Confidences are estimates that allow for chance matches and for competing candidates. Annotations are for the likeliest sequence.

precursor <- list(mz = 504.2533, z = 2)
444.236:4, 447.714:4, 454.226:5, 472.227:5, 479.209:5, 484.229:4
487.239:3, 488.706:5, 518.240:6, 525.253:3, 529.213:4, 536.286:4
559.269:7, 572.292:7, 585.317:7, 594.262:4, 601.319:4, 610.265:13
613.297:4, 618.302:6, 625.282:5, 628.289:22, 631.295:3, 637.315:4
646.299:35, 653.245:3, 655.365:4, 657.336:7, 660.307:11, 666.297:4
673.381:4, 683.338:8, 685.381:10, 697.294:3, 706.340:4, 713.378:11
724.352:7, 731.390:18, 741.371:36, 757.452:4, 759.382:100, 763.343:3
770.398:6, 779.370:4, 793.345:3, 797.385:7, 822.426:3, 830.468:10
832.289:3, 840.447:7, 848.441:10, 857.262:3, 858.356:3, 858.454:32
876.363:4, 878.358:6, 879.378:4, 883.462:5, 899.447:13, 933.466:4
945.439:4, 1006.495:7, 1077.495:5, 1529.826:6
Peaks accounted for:
536.286 y5
472.227 b4
559.269 b5
646.299 b6
759.382 b7
858.454 b8
454.226 b4-H2O
628.289 b6-H2O
741.371 b7-H2O
840.447 b8-H2O
444.236 a4
618.302 a6
731.390 a7
Likeliest peptide: KEDVSSIVM [very high, 99%]
PTMs: none | Molecular formula: C42H74N10O16S | Error: -8.4 ppm | Share of listed intensity explained: 50% | Cleavages seen: 5 of 8 | Source protein: Nesprin-1 (SYNE1, Q8NF91) | Organism: Homo sapiens | Neutral mass: 1006.492 Da

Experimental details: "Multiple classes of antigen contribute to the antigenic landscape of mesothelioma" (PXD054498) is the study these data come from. Sample source (organism): Homo sapiens. Undigested sample; no protease applied. Tandem mass spectra were obtained on Bruker Daltonics timsTOF series.